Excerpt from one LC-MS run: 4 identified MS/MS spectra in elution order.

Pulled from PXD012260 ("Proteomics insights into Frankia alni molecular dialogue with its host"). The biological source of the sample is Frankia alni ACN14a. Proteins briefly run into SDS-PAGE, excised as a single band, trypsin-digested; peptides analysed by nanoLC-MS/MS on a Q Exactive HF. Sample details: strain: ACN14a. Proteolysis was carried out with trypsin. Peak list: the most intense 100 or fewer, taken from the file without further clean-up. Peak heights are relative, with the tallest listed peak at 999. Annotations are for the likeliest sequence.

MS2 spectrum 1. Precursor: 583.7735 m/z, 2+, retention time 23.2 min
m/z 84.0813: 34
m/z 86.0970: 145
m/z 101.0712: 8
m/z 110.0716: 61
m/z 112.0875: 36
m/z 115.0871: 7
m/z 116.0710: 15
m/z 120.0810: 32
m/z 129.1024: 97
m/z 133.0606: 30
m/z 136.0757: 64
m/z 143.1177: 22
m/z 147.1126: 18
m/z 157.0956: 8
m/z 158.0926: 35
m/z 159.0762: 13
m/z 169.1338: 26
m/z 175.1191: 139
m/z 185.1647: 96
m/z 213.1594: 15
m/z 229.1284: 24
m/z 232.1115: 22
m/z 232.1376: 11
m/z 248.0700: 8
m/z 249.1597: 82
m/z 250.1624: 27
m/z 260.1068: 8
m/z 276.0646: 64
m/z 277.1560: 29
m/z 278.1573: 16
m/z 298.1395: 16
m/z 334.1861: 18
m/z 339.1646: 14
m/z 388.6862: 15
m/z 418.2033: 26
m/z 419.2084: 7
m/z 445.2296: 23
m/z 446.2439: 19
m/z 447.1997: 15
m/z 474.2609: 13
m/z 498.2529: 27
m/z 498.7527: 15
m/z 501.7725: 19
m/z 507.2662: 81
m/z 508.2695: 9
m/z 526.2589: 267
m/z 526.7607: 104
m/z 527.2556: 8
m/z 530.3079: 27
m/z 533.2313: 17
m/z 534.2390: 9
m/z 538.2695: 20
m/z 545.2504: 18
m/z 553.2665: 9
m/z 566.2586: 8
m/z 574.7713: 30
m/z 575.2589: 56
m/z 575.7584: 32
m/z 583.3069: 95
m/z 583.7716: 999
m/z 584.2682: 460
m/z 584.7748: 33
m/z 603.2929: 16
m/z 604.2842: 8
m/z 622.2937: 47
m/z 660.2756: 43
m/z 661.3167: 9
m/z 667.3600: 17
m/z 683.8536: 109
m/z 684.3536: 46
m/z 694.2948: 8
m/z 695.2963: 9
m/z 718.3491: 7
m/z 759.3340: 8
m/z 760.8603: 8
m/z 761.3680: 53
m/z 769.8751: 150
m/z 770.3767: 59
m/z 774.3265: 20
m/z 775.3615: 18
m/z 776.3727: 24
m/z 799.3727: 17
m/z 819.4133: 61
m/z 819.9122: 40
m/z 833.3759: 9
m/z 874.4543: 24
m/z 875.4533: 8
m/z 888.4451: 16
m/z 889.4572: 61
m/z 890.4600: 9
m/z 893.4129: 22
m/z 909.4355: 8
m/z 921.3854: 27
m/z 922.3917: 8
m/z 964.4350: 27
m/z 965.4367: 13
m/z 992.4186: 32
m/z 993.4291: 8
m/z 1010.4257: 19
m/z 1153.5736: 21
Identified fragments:
175.1191 → y1
507.2662 → y5
622.2937 → y6
446.2439 → y8 2+
526.2589 → y9 2+
276.0646 → b2
545.2504 → b4
660.2756 → b5
774.3265 → b7
921.3854 → b8
992.4186 → b9
158.0926 → y1-NH3
229.1284 → y2-NH3
604.2842 → y6-H2O
761.3680 → y7-NH3
874.4543 → y8-NH3
248.0700 → a2
964.4350 → a9
574.7713 → precursor-H2O 2+
575.2589 → precursor-NH3 2+
583.7716 → precursor 2+
86.0970 → imm(L/I)
112.0875 → imm(R-NH3)
120.0810 → imm(F)
508.2695 → y5 M+1
526.7607 → y9 2+ M+1
575.7584 → precursor-NH3 2+ M+1
584.2682 → precursor 2+ M+1
584.7748 → precursor 2+ M+2
875.4533 → y8-NH3 M+1
922.3917 → b8 M+1
965.4367 → a9 M+1
993.4291 → b9 M+1
Top hit: DC(cam)LRDGGFAR, near certain
Modified residues: carbamidomethylation on C2
Elemental formula: C47H75N17O16S
Precursor neutral mass: 1165.532 Da

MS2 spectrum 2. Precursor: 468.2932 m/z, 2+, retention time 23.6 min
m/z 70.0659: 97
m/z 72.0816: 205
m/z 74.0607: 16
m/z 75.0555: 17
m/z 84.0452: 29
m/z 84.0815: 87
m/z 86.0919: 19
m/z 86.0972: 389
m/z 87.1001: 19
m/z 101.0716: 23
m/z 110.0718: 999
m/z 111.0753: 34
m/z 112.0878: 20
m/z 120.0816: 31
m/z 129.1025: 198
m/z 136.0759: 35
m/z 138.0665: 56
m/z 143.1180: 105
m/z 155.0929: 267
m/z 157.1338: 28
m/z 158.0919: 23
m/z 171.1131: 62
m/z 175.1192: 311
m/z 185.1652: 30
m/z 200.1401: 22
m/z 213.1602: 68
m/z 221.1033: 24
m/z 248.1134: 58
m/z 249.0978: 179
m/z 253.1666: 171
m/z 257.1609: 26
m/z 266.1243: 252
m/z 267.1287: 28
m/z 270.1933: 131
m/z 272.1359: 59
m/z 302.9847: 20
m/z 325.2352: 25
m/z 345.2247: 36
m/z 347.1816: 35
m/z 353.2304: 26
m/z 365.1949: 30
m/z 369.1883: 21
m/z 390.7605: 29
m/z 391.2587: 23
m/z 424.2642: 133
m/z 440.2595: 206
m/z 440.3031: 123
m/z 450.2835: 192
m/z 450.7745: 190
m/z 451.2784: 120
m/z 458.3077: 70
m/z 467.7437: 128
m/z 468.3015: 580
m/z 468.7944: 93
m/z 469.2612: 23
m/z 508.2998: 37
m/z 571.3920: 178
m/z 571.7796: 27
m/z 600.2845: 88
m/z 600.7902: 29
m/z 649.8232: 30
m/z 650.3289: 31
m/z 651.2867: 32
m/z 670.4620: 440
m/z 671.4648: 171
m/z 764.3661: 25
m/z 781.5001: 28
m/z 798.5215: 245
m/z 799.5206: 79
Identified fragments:
175.1192 → y1
345.2247 → y3
458.3077 → y4
571.3920 → y5
670.4620 → y6
798.5215 → y7
266.1243 → b2
365.1949 → b3
158.0919 → y1-NH3
257.1609 → y2-NH3
781.5001 → y7-NH3
248.1134 → b2-H2O
249.0978 → b2-NH3
347.1816 → b3-H2O
143.1180 → internal AV-CO
171.1131 → internal AV
185.1652 → internal VI-CO
213.1602 → internal VI
72.0816 → imm(V)
84.0452 → imm(Q-NH3)
86.0972 → imm(L/I)
101.0716 → imm(Q)
110.0718 → imm(H)
112.0878 → imm(R-NH3)
87.1001 → imm(L/I) M+1
111.0753 → imm(H) M+1
267.1287 → b2 M+1
671.4648 → y6 M+1
799.5206 → y7 M+1
Top hit: HQVILAVR, near certain
Modified residues: none
Elemental formula: C42H74N14O10
Precursor neutral mass: 934.572 Da

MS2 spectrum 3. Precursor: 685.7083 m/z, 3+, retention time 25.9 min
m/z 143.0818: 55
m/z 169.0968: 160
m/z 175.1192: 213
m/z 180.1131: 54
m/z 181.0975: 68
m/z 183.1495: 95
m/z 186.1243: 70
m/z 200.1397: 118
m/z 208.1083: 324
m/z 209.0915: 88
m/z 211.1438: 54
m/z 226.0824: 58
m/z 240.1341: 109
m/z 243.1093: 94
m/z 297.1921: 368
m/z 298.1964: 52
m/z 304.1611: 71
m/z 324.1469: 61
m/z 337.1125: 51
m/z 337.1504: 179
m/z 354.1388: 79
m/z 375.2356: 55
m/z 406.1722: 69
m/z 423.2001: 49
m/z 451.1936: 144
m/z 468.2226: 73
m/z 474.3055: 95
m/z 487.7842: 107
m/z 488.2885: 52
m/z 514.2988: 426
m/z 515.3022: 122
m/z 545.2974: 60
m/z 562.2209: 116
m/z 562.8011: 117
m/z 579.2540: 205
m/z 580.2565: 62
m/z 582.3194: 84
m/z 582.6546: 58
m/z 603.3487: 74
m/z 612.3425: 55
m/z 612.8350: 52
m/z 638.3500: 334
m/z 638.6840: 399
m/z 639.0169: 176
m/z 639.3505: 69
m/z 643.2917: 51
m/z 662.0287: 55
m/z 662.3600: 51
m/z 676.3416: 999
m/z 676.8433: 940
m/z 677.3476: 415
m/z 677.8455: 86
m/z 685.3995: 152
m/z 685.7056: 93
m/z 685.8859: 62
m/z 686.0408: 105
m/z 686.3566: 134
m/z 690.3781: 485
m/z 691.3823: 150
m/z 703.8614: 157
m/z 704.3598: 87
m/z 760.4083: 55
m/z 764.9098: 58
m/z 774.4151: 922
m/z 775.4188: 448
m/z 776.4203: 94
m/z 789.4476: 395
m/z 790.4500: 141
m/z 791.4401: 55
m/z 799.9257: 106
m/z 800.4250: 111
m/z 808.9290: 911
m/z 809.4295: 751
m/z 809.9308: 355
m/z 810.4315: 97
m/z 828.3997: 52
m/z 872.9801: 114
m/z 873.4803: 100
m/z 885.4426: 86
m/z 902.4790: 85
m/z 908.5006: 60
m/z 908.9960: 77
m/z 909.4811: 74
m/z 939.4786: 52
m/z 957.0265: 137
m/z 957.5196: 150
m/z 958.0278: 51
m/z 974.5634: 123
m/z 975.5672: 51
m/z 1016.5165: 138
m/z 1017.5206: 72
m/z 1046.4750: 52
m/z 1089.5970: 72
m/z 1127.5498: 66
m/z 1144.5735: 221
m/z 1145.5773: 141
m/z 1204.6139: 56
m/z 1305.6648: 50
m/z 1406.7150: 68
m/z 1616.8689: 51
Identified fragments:
175.1192 → y1
375.2356 → y3
474.3055 → y4
603.3487 → y5
690.3781 → y6
789.4476 → y7
974.5634 → y9
487.7842 → y9 2+
1089.5970 → y10
545.2974 → y10 2+
1204.6139 → y11
1305.6648 → y12
1406.7150 → y13
703.8614 → y13 2+
760.4083 → y14 2+
1616.8689 → y15
808.9290 → y15 2+
872.9801 → y16 2+
908.5006 → y17 2+
957.0265 → y18 2+
638.3500 → y18 3+
662.0287 → y19 3+
143.0818 → b2
240.1341 → b3
799.9257 → y15-H2O 2+
685.7056 → precursor 3+
297.1921 → internal PAK
643.2917 → internal PLTTDD
298.1964 → internal PAK M+1
488.2885 → y9 2+ M+1
638.6840 → y18 3+ M+1
639.0169 → y18 3+ M+2
639.3505 → y18 3+ M+3
662.3600 → y19 3+ M+1
686.0408 → precursor 3+ M+1
691.3823 → y6 M+1
704.3598 → y13 2+ M+1
790.4500 → y7 M+1
800.4250 → y15-H2O 2+ M+1
809.4295 → y15 2+ M+1
809.9308 → y15 2+ M+2
810.4315 → y15 2+ M+3
873.4803 → y16 2+ M+1
908.9960 → y17 2+ M+1
957.5196 → y18 2+ M+1
958.0278 → y18 2+ M+2
975.5672 → y9 M+1
Top hit: AAPAKPLTTDDGKVSEVVTR, near certain
Modified residues: none
Elemental formula: C88H151N25O31
Precursor neutral mass: 2054.103 Da
Further peaks fit a co-eluting peptide: QPQNQPYPIER, charge 2, m/z 685.35; its peaks: y2 304.1611, b4 468.2226, y4 514.2988, y6 774.4151, y7 902.4790, y8 1016.5165, y9 1144.5735

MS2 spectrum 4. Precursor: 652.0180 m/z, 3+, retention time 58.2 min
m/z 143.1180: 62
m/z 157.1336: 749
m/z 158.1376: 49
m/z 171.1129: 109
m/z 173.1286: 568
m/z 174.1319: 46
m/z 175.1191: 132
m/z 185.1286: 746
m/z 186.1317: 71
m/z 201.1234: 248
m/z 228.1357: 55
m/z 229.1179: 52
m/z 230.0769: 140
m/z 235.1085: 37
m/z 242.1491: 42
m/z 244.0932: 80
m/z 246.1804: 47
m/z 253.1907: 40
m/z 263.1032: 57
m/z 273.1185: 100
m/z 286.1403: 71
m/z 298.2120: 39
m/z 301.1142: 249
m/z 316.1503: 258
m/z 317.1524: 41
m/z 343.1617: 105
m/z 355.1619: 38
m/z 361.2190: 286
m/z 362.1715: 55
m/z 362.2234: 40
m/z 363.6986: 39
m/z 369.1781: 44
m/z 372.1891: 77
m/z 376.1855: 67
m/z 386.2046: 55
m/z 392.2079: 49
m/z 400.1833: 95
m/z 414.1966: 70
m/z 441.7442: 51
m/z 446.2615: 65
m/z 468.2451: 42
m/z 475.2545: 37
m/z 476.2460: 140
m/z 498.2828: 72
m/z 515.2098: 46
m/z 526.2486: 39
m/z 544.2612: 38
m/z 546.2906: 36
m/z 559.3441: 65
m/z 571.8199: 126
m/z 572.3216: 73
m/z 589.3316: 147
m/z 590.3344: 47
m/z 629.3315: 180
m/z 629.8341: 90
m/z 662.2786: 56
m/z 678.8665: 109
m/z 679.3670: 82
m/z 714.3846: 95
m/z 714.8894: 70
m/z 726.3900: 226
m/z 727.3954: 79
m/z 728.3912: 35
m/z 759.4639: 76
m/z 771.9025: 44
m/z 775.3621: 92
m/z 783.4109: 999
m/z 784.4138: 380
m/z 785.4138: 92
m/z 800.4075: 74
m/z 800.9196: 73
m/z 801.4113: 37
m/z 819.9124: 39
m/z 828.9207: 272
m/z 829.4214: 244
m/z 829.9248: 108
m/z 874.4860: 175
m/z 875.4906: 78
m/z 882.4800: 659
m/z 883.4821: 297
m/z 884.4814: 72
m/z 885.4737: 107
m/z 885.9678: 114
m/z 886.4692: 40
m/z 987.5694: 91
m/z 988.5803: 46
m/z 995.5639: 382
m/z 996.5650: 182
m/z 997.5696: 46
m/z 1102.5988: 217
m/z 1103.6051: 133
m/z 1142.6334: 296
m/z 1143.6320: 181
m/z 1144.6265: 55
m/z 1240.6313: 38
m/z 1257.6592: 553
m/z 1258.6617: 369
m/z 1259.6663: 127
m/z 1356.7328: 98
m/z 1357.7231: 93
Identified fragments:
175.1191 → y1
361.2190 → y3
476.2460 → y4
589.3316 → y5
726.3900 → y6
363.6986 → y6 2+
783.4109 → y7
392.2079 → y7 2+
882.4800 → y8
441.7442 → y8 2+
995.5639 → y9
498.2828 → y9 2+
1142.6334 → y10
571.8199 → y10 2+
1257.6592 → y11
629.3315 → y11 2+
1356.7328 → y12
678.8665 → y12 2+
714.3846 → y13 2+
771.9025 → y14 2+
800.4075 → y15 2+
828.9207 → y16 2+
185.1286 → b2
298.2120 → b3
1240.6313 → y11-NH3
819.9124 → y16-H2O 2+
157.1336 → a2
143.1180 → internal LG-CO
171.1129 → internal LG
228.1357 → internal LGG
229.1179 → internal LD
230.0769 → internal GGD
235.1085 → internal DF-CO
242.1491 → internal ALG
244.0932 → internal GDA
263.1032 → internal DF
286.1403 → internal DAV
301.1142 → internal GGDA
343.1617 → internal LGGD
362.1715 → internal VDF
376.1855 → internal DFL
475.2545 → internal VDFL
158.1376 → a2 M+1
186.1317 → b2 M+1
362.2234 → y3 M+1
572.3216 → y10 2+ M+1
590.3344 → y5 M+1
629.8341 → y11 2+ M+1
679.3670 → y12 2+ M+1
714.8894 → y13 2+ M+1
727.3954 → y6 M+1
784.4138 → y7 M+1
785.4138 → y7 M+2
829.4214 → y16 2+ M+1
829.9248 → y16 2+ M+2
883.4821 → y8 M+1
884.4814 → y8 M+2
996.5650 → y9 M+1
997.5696 → y9 M+2
1143.6320 → y10 M+1
1144.6265 → y10 M+2
1258.6617 → y11 M+1
1259.6663 → y11 M+2
Top hit: LALGGDAVDFLVGHLDSVR, near certain
Modified residues: none
Elemental formula: C87H140N24O27
Precursor neutral mass: 1953.032 Da
Further peaks fit a co-eluting peptide: SLDLDSIIAEVK, charge 2, m/z 651.86; its peaks: b2 201.1234, y2 246.1804, b3 316.1503, y4 446.2615, b5 544.2612, y5 559.3441, y7 759.4639, y8 874.4860, y9 987.5694, y10 1102.5988